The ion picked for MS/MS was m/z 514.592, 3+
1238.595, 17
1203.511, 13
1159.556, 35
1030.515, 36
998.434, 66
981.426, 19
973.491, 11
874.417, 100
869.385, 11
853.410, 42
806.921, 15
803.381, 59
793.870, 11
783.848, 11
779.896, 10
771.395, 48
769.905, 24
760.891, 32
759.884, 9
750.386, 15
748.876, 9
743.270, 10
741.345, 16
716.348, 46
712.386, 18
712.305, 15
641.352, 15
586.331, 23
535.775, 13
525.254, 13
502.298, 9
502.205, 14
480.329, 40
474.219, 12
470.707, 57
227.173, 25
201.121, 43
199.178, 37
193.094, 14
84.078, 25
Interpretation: GNYILQPDIHEDK
How sure: 0.60
Precursor neutral mass: 1540.754 Da
Annotated peaks:
853.410  y7

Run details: Source organism: Cuniculiplasma divulgatum. Digested with trypsin.